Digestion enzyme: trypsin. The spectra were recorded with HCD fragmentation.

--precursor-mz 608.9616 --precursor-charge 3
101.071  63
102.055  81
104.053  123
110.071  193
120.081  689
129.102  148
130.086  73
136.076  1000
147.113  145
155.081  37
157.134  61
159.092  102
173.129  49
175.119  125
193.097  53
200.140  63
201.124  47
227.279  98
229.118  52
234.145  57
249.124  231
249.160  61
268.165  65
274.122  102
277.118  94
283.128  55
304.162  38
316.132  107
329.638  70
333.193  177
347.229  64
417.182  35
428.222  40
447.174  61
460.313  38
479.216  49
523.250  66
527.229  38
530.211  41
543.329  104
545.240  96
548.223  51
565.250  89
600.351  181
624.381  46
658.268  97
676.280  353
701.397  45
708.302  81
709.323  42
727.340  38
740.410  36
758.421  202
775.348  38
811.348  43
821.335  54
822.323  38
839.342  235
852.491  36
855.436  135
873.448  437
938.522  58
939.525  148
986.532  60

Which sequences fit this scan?
M(ox)PAMTQYIDGTGPLWK - 0.95

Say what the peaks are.
y1 +K = 147.11; y2 +W = 333.19; y4 +PL = 543.33; y5 +G = 600.35; y6 +T = 701.40; y7 +G = 758.42; y8 +D = 873.45; y9 +I = 986.53; b3 +M(ox)PA = 316.13; b4 +M = 447.17; b5 +T = 548.22; b6 +Q = 676.28; b7 +Y = 839.34; y1-H2O = 129.10; y1-NH3 = 130.09; y7-H2O = 740.41; y8-H2O = 855.44; y8-H2O²⁺ = 428.22; b5-H2O = 530.21; b6-H2O = 658.27; b7-CH4SO = 775.35; b7-H2O = 821.34; b7-NH3 = 822.32; a7 = 811.35; int GP = 155.08; int ID-CO = 201.12; int ID = 229.12; int GPL = 268.17; immonium Q = 101.07; immonium M = 104.05; immonium Y = 136.08; immonium W = 159.09

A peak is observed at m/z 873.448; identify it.
m/z 873.448 is y8: the last 8 residues (DGTGPLWK), charge 1+.

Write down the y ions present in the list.
y1, y2, y4, y5, y6, y7, y8 and y9.

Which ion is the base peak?
m/z 136.076 = immonium Y; the immonium ion of tyrosine.